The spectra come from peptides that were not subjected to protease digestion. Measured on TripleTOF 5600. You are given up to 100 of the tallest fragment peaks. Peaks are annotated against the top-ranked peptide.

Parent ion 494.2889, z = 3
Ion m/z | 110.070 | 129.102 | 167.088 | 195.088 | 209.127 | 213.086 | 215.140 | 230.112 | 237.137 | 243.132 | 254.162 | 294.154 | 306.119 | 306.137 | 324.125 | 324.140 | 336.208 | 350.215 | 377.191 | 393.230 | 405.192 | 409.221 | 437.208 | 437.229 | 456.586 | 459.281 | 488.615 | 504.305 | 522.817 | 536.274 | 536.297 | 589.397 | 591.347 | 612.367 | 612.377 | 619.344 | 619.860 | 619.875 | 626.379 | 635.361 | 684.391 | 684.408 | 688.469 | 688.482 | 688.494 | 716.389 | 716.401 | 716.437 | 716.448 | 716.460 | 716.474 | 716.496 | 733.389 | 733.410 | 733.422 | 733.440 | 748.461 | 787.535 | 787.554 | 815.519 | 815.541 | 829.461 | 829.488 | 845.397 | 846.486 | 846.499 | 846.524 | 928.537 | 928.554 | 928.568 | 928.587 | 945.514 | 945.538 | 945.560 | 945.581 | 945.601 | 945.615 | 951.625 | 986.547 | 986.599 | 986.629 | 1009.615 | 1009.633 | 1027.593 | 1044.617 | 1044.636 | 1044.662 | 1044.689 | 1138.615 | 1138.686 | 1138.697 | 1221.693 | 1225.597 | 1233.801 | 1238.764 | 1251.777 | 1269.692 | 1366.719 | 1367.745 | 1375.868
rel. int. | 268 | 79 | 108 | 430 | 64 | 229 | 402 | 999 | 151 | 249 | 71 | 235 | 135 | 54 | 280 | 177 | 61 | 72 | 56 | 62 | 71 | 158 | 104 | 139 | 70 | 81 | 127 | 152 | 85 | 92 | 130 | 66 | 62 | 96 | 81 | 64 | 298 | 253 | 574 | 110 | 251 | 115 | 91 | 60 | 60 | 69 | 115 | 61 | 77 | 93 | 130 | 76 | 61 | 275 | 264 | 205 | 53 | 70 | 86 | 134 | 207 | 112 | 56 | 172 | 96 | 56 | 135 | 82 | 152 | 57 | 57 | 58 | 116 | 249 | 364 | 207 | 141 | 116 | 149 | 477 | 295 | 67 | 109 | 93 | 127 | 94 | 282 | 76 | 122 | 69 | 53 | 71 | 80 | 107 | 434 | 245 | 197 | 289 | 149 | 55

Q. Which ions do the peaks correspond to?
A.
ion	m/z
immonium H	110.070
y2-NH3	213.086
a2	215.140
y2	230.112
b2	243.132
internal GHV	294.154
internal EGH-H2O	306.119
internal EGH	324.125
internal HVV	336.208
internal GHVV	393.230
a4	409.221
b4	437.208
y12+++	456.586
precursor-NH3+++	488.615
internal PRIH	504.305
y9++	522.817
b5	536.274
y10++	591.347
y5-NH3	619.344
y11++	619.860
b11++	626.379
b6	635.361
y12++	684.391
y6-NH3	716.389
y6	733.410
b7	748.461
y7-NH3	829.461
y7	846.499
y8-NH3	928.537
y8	945.560
y9-NH3	1027.593
y9	1044.636
y11-NH3	1221.693
b11	1251.777
y12	1367.745

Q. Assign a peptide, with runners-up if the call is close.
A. IEGHVVIPRIHPN - 0.99